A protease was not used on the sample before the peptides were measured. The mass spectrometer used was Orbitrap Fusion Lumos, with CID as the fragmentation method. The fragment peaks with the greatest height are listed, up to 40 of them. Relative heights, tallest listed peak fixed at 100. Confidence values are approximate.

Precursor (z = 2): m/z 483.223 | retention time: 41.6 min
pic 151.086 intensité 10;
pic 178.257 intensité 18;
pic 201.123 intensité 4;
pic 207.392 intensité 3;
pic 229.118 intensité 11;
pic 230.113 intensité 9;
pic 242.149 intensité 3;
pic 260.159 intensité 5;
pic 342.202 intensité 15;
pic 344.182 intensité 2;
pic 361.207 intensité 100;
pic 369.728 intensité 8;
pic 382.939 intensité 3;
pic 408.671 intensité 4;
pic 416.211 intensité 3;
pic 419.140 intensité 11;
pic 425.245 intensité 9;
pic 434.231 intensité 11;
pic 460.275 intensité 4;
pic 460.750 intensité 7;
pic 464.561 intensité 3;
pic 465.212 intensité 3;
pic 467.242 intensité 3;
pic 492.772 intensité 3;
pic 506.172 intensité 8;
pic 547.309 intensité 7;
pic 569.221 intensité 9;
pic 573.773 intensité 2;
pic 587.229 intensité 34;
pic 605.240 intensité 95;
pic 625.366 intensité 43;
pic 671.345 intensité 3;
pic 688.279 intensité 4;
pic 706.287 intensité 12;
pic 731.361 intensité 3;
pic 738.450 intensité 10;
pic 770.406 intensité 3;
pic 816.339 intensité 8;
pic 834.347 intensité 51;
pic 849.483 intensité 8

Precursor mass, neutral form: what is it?
Result 964.431 Da; calc: (m/z − 1.00728) × 2.

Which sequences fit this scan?
SEDSSVTQI 99%

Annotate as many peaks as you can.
{"y2": 260.159, "y3": 361.207, "y4": 460.275, "y5": 547.309, "b4": 419.140, "b5": 506.172, "b6": 605.240, "b7": 706.287, "b8": 834.347, "y2-H2O": 242.149, "y3-NH3": 344.182, "y7-H2O": 731.361, "b6-H2O": 587.229, "b7-H2O": 688.279, "b8-H2O": 816.339, "int(VT)": 201.123, "int(TQ)": 230.113, "int(SVTQ)": 416.211}

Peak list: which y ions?
y2, y3, y4 and y5.